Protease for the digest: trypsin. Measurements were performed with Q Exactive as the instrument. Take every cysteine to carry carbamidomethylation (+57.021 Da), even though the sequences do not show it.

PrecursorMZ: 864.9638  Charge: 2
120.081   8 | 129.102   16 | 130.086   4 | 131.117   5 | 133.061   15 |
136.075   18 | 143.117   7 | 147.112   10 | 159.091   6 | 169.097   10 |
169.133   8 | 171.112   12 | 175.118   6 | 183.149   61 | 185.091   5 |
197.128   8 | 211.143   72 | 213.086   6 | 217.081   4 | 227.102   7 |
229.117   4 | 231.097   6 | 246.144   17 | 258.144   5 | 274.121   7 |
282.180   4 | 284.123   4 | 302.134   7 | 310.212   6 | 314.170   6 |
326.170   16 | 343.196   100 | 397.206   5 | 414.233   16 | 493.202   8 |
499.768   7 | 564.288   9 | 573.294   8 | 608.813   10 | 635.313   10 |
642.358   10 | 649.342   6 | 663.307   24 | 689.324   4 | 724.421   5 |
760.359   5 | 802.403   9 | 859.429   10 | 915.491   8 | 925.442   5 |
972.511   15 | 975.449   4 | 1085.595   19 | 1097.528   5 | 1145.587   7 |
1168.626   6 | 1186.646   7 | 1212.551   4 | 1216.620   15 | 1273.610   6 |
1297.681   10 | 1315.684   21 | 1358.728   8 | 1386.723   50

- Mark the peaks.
  y_3 343.196, int. PL 211.143, int. PL-CO 183.149, b_13 1386.723, b_6 663.307, b_12 1315.684, b_10 1085.595, y_2 246.144, y_3-NH3 326.170, y_4 414.233, y_1 133.061, b_9 972.511, b_2 171.112, a_6 635.313, b_8 859.429, int. AP 169.097, b_12-H2O 1297.681, int. PV-CO 169.133, int. PV 197.128, int. PEEH 493.202, a_13 1358.728, b_11 1186.646, int. TEA 302.134, a_2 143.117, int. PE 227.102, int. PVL 310.212, b_11-H2O 1168.626, int. TE 231.097, int. TE-H2O 213.086, b_12-H2O(2+) 649.342, b_4 397.206, b_7 760.359, y_2-NH3 229.117, int. PEEHPV 689.324, int. APL 282.180, int. TEA-H2O 284.123

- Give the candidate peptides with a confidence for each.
  VAPEEHPVLLTEAPLN
How sure: 99%
Alternatives: none